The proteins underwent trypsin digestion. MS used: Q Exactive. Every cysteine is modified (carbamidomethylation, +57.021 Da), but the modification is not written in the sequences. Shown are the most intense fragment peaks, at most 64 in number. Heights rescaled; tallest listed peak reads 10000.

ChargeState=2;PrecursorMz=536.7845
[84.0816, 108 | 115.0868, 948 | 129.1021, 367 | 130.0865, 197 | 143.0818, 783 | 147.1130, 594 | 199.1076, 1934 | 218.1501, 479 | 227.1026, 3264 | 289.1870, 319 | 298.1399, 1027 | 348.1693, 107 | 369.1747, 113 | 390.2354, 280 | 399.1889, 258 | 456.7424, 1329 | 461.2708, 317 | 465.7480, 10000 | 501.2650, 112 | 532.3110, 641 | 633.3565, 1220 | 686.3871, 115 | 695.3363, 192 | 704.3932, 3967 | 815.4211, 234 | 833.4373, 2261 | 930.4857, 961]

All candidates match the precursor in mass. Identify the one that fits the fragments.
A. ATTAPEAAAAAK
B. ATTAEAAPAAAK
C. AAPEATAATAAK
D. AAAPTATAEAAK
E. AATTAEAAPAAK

C; AAPEATAATAAK.

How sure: near certain, 99%
Fragment annotation: y10++ 465.75 | y8 704.39 | int. PE 227.10 | y9 833.44 | int. PE-CO 199.11 | y10-H2O++ 456.74 | y7 633.36 | int. APE 298.14 | y10 930.49 | a2 115.09 | b2 143.08 | y6 532.31 | y1 147.11 | y2 218.15 | y1-H2O 129.10 | y3 289.19 | y5 461.27 | y4 390.24 | int. PEAT 399.19 | y9-H2O 815.42 | y1-NH3 130.09 | y8-H2O 686.39 | b4 369.17 | y11++ 501.27 | imm(K-NH3) 84.08